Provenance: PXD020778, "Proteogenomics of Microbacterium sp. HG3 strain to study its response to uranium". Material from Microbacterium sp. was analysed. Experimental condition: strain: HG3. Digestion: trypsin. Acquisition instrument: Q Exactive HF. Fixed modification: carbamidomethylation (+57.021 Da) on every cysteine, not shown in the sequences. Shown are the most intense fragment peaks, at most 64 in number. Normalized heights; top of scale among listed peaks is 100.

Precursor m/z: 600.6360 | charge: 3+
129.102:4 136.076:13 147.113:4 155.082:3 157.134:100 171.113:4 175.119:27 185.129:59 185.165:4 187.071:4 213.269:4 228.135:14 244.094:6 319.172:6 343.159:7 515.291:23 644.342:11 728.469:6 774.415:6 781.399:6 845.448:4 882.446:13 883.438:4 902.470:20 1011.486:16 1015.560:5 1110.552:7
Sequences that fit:
* AIVQDYVETHEPVGSR (0.99)
Precursor error: +0.7 ppm
Cleavages seen: 9 of 15
Protein match: Heat-inducible transcription repressor HrcA (hrcA, A0AAJ5VDX5)
Position in protein: 12-27
Neutral mass: 1798.886 Da
Fragment ions:
129.102 4 ?
136.076 13 Imm-Y
147.113 4 ?
155.082 3 ?
157.134 100 a2
171.113 4 ?
175.119 27 y1
185.129 59 b2
185.165 4 ?
187.071 4 ?
213.269 4 ?
228.135 14 internal VQ
244.094 6 internal QD
319.172 6 y3
343.159 7 internal VQD
515.291 23 y5
644.342 11 y6
728.469 6 ?
774.415 6 ?
781.399 6 y7
845.448 4 ?
882.446 13 y8
883.438 4 ?
902.470 20 ?
1011.486 16 y9
1015.560 5 ?
1110.552 7 y10